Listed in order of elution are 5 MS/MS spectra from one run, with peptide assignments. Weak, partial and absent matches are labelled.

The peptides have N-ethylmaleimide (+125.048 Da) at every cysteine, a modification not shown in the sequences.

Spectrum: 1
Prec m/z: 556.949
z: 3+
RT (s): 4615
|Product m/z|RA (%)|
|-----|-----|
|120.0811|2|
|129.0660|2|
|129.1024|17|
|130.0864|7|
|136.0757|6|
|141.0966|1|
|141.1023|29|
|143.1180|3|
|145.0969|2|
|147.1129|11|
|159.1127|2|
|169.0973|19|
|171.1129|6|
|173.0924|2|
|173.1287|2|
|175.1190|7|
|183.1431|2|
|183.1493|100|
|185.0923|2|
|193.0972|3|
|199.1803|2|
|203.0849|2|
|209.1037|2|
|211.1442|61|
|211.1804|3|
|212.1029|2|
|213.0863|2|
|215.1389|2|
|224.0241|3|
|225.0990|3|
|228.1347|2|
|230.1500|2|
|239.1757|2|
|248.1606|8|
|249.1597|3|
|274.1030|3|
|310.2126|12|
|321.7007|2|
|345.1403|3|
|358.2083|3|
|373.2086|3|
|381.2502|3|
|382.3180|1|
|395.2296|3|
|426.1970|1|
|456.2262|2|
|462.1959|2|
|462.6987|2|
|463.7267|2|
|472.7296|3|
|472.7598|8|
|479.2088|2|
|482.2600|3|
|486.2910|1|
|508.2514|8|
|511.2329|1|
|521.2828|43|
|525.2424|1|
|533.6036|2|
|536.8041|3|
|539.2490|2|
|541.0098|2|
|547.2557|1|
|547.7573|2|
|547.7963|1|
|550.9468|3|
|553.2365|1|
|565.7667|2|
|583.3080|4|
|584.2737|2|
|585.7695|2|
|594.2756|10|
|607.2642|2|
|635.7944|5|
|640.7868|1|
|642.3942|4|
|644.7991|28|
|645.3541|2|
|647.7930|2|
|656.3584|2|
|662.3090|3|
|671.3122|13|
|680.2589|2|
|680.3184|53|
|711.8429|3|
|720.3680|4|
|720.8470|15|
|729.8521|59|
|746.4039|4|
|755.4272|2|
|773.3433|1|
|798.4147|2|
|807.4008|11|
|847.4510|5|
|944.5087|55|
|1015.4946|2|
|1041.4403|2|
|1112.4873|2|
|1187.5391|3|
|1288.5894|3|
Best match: (+26.02)-ALVATGDAHSHTSFTK (prob. 0.75)
Annotation:
  120.0811 immonium F
  129.1024 y1-H2O
  130.0864 y1-NH3
  143.1180 internal VA-CO
  145.0969 internal AT-CO
  147.1129 y1
  171.1129 internal VA
  173.0924 internal AT
  183.1493 a2
  209.1037 internal AH
  211.1442 b2
  225.0990 internal HS
  230.1500 y2-H2O
  248.1606 y2
  274.1030 internal TGD
  310.2126 b3
  345.1403 internal ATGD
  381.2502 b4
  395.2296 y3
  463.7267 y8-H2O^2
  472.7296 y8^2
  482.2600 y4
  508.2514 y9^2
  550.9468 p-H2O^3
  565.7667 y10^2
  583.3080 y5
  594.2756 y11^2
  635.7944 y12-H2O^2
  644.7991 y12^2
  671.3122 y13-H2O^2
  680.3184 y13^2
  720.3680 y6
  720.8470 y14-H2O^2
  729.8521 y14^2
  807.4008 y7
  1015.4946 y9
  1187.5391 y11
  1288.5894 y12

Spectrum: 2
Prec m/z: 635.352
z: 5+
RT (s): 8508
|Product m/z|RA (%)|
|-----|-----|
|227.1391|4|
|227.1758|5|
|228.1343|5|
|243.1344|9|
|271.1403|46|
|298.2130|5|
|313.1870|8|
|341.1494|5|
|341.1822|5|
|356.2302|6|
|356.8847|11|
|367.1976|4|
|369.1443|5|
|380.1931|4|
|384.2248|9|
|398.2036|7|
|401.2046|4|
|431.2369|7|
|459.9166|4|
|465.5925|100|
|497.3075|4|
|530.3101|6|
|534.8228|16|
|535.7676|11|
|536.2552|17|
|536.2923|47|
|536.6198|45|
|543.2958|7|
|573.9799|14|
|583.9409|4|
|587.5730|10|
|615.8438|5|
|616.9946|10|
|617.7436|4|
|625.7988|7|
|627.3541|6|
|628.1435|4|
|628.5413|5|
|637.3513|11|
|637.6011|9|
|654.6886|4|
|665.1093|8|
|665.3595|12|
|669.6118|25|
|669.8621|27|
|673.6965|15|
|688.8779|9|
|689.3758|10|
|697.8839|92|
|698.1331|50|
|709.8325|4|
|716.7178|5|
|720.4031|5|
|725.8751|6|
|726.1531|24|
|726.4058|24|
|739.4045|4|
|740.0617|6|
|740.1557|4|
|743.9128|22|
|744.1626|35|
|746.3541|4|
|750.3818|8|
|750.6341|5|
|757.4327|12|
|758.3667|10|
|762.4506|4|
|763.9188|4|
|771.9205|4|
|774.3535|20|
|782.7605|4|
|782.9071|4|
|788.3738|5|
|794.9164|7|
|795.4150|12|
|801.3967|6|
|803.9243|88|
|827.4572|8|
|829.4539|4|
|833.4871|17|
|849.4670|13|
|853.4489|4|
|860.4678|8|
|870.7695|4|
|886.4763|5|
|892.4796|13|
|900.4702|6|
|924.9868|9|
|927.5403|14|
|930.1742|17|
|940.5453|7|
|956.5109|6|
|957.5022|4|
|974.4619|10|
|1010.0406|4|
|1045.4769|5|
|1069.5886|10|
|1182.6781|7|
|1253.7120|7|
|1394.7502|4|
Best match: AQALLESLKAQGLEIPDPNDKRPTRPGTR picked at isotope +1 (prob. 0.98)
Annotation:
  227.1758 internal LL
  243.1344 internal LE
  271.1403 b3
  298.2130 internal ALL
  313.1870 internal QAL
  356.2302 a4
  356.8847 y9^3
  367.1976 b4-NH3
  384.2248 b4
  465.5925 y12^3
  497.3075 b5
  534.8228 y9^2
  573.9799 y15^3
  616.9946 y16^3
  654.6886 y17^3
  673.6965 y18^3
  688.8779 y12-H2O^2
  689.3758 y12-NH3^2
  697.8839 y12^2
  740.0617 y20^3
  782.7605 y21^3
  794.9164 y14-H2O^2
  795.4150 y14-NH3^2
  803.9243 y14^2
  849.4670 y23^3
  860.4678 y15^2
  892.4796 y24^3
  924.9868 y16^2
  930.1742 y25^3
  940.5453 y8
  1010.0406 y18^2
  1394.7502 y12

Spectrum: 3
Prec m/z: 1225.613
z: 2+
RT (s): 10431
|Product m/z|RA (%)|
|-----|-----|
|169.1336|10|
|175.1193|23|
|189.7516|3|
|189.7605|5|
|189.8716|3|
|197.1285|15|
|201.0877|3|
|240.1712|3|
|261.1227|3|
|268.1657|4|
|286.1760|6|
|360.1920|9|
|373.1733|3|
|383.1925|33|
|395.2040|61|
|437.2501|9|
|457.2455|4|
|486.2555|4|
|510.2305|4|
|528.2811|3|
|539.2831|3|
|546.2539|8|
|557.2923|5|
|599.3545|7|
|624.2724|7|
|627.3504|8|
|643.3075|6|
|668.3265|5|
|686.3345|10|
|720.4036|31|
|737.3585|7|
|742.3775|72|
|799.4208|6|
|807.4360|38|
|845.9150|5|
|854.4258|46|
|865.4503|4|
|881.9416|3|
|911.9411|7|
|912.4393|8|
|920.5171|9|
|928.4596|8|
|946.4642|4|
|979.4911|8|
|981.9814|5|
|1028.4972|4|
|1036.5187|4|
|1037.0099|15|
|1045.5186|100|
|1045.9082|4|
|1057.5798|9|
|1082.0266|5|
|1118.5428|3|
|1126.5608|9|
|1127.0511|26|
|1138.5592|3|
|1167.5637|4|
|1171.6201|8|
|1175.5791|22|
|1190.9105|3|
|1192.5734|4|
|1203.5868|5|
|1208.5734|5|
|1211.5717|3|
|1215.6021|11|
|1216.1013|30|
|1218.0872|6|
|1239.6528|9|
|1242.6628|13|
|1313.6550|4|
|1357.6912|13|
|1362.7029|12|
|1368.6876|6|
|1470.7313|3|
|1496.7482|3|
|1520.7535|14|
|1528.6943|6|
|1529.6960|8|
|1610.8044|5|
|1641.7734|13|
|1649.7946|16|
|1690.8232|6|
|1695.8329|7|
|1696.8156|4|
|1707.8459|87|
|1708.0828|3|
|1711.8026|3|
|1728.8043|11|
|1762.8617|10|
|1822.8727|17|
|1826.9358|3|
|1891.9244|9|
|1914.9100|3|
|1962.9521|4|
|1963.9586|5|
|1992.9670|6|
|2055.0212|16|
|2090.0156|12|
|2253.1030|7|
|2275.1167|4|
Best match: VPYPGIDPNQELFNKLNDGYR picked at isotope +1 (prob. 0.99)
Annotation:
  169.1336 a2
  175.1193 y1
  197.1285 b2
  261.1227 internal PY
  268.1657 internal PGI
  360.1920 b3
  383.1925 internal PGID
  395.2040 y3
  457.2455 b4
  510.2305 y4
  528.2811 internal PYPGI
  599.3545 a6
  624.2724 y5
  627.3504 b6
  643.3075 internal PYPGID
  737.3585 y6
  742.3775 b7
  845.9150 y14-NH3^2
  854.4258 y14^2
  865.4503 y7
  911.9411 y15^2
  912.4393 y15^2+i
  979.4911 y8
  1036.5187 y18-H2O^2
  1037.0099 y18-NH3^2
  1045.5186 y18^2
  1118.5428 y19-NH3^2
  1126.5608 y9
  1127.0511 y19^2
  1175.5791 y20^2
  1192.5734 b11-H2O
  1216.1013 p-H2O^2
  1239.6528 y10
  1368.6876 y11
  1470.7313 b13
  1496.7482 y12
  1610.8044 y13
  1690.8232 y14-NH3
  1695.8329 b15-NH3
  1707.8459 y14
  1822.8727 y15
  1992.9670 y17
  2055.0212 b18
  2090.0156 y18
  2253.1030 y19
  2275.1167 b20

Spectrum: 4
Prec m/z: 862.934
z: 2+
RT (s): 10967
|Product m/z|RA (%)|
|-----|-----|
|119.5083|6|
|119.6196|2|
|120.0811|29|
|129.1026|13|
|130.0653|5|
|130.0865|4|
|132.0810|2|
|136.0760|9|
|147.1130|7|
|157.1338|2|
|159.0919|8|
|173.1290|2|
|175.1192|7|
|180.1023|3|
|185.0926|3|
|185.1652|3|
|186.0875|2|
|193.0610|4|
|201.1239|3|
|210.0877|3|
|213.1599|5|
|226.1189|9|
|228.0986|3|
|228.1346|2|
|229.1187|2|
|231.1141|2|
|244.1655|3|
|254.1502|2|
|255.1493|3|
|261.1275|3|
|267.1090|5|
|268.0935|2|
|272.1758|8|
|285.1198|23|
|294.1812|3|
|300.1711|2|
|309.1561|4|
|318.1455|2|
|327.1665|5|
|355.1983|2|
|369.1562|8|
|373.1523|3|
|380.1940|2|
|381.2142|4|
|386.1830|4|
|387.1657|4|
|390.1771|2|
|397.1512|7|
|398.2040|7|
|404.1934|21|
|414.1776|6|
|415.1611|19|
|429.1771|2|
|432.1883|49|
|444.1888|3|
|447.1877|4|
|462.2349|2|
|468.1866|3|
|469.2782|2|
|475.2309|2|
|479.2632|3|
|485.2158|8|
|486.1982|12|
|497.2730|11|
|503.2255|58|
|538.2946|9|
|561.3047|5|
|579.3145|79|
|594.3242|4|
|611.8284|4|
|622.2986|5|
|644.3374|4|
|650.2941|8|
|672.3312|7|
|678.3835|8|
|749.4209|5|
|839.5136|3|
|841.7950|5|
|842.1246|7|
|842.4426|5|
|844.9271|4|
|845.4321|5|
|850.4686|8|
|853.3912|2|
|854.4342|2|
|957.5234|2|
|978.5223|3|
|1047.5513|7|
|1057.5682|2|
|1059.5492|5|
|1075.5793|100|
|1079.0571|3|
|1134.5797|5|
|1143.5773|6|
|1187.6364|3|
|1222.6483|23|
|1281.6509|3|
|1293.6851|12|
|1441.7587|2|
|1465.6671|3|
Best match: (+42.01)-QGGFAFPQTAVPTSFK (prob. 0.85)
Annotation:
  120.0811 immonium F
  129.1026 y1-H2O
  130.0865 y1-NH3
  147.1130 y1
  210.0877 b2-H2O
  226.1189 internal PQ
  228.0986 b2
  267.1090 b3-H2O
  268.0935 b3-NH3
  285.1198 b3
  294.1812 y2
  309.1561 internal PQT-H2O
  327.1665 internal PQT
  381.2142 y3
  398.2040 internal PQTA
  404.1934 a4
  414.1776 b4-H2O
  415.1611 b4-NH3
  432.1883 b4
  475.2309 a5
  485.2158 b5-H2O
  486.1982 b5-NH3
  497.2730 internal PQTAV
  503.2255 b5
  538.2946 y10^2
  561.3047 y5-H2O
  579.3145 y5
  594.3242 internal PQTAVP
  611.8284 y11^2
  622.2986 a6
  650.2941 b6
  678.3835 y6
  749.4209 y7
  850.4686 y8
  978.5223 y9
  1057.5682 y10-H2O
  1075.5793 y10
  1222.6483 y11
  1293.6851 y12

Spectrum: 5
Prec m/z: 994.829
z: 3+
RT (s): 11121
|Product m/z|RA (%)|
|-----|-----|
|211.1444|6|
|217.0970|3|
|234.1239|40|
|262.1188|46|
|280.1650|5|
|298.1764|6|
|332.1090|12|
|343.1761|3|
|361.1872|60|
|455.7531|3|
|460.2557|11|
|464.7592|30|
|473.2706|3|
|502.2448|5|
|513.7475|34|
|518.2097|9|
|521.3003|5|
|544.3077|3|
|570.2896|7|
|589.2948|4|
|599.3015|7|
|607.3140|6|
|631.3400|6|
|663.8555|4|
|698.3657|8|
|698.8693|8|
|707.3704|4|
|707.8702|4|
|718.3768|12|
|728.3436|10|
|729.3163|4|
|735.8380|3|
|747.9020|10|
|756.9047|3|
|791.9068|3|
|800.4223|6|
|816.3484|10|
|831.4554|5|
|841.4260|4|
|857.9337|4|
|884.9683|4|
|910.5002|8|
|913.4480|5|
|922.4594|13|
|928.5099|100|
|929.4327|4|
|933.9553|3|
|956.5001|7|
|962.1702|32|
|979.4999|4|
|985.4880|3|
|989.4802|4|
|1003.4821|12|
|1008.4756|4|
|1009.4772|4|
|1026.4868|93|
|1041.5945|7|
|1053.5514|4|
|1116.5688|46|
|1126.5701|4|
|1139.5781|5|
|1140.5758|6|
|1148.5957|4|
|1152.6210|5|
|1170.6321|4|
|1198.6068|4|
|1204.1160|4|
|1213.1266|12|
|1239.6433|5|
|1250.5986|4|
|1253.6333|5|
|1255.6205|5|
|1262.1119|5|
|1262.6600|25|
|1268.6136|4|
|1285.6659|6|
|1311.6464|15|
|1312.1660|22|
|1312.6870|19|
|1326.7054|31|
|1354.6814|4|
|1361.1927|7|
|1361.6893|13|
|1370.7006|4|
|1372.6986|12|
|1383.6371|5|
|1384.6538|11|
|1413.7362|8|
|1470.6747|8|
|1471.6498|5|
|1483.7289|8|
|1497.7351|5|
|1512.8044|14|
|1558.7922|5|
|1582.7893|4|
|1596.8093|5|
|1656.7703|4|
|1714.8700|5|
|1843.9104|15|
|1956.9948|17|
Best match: NFVVEEERLPISVSDEIPLSSAS(+79.97)KEK (prob. 0.65) or NFVVEEERLPISVSDEIPLSS(+79.97)ASKEK (prob. 0.05)
Too few site-determining ions to place the modification firmly.
Annotation (first sequence):
  211.1444 internal LP
  234.1239 a2
  262.1188 b2
  280.1650 internal PIS-H2O
  298.1764 internal PIS
  332.1090 internal SDE
  343.1761 b3-H2O
  361.1872 b3
  460.2557 b4
  464.7592 y9-H3PO4^2
  473.2706 y4-H3PO4
  502.2448 b8^2
  513.7475 y9^2
  521.3003 y10-H3PO4^2
  544.3077 y5-H3PO4
  570.2896 y10^2
  589.2948 b5
  599.3015 internal PISVSD
  607.3140 b10^2
  631.3400 y6-H3PO4
  663.8555 b11^2
  698.3657 b12-H2O^2
  698.8693 b12-H2O^2+i
  707.3704 b12^2
  707.8702 b12^2+i
  718.3768 y7-H3PO4
  729.3163 y6
  735.8380 y13^2
  747.9020 b13-H2O^2
  756.9047 b13^2
  791.9068 b14-NH3^2
  800.4223 b14^2
  816.3484 y7
  831.4554 y8-H3PO4
  857.9337 b15^2
  884.9683 y17-H3PO4^2
  913.4480 b16-H2O^2
  922.4594 b16^2
  928.5099 y9-H3PO4
  929.4327 y8
  933.9553 y17^2
  962.1702 p-H3PO4^3
  1003.4821 b8
  1008.4756 y9-H2O
  1009.4772 y9-H2O+i
  1026.4868 y9
  1041.5945 y10-H3PO4
  1116.5688 b9
  1139.5781 y10
  1140.5758 y10+i
  1148.5957 y21-H3PO4^2
  1170.6321 y11-H3PO4
  1213.1266 y22-H3PO4^2
  1250.5986 y11-H2O
  1262.1119 y22^2
  1262.6600 y23-H3PO4^2
  1268.6136 y11
  1285.6659 y12-H3PO4
  1311.6464 y23^2
  1326.7054 b11
  1361.1927 y24^2
  1361.6893 y24^2+i
  1372.6986 y13-H3PO4
  1383.6371 y12
  1413.7362 b12
  1470.6747 y13
  1512.8044 b13
  1558.7922 y15-H3PO4
  1656.7703 y15
  1714.8700 b15
  1843.9104 b16
  1956.9948 b17

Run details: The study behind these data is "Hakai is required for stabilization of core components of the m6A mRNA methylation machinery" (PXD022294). Derived from Drosophila melanogaster. Recorded for this sample: strain: S2R+; material: cells; genotype: control knockdown (lacZ dsRNA). The peptides result from digestion with trypsin. MS2 spectra: HCD, acquired on Q Exactive Plus.